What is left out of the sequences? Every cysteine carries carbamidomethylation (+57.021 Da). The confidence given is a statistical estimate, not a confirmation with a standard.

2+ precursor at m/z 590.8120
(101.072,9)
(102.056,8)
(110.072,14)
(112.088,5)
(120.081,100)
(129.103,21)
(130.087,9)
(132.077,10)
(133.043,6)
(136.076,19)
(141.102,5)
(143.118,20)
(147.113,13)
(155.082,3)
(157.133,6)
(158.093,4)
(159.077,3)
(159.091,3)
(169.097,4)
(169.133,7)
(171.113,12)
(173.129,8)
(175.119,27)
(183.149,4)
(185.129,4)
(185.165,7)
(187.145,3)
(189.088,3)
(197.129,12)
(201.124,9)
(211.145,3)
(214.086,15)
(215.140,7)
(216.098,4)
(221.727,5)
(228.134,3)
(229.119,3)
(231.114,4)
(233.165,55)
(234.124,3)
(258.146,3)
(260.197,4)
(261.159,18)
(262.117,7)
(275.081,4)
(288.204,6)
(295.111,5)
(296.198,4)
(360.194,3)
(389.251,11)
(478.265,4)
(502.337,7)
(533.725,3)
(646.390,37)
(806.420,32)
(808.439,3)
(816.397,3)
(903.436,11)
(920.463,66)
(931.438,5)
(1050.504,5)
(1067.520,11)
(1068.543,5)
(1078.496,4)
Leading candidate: LFNCGSLTIR
Probability correct: 99%
Share of listed intensity explained: 62% | Bonds covered: 7 of 9 | Species: Homo sapiens | Order not fixed by the main ion series: L1-F2, G5-S6
Annotated peaks: 112.088: immonium R-NH3 | 120.081: immonium F | 133.043: immonium C(cam) | 158.093: y1-NH3 | 173.129: int SL-CO | 175.119: y1 | 187.145: int LT-CO | 197.129: int LT-H2O | 201.124: int SL | 215.140: int LT | 233.165: a2 | 234.124: int FN-CO | 258.146: int GSL | 261.159: b2 | 262.117: int FN | 275.081: int NC | 288.204: y2 | 389.251: y3 | 502.337: y4 | 646.390: y6 | 806.420: y7 | 903.436: y8-NH3 | 920.463: y8 | 1050.504: y9-NH3

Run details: Source organism: Homo sapiens. Sample details: material: liver tissue; method: LC-MS/MS, Q Exactive HF. Fragment ions were generated by HCD.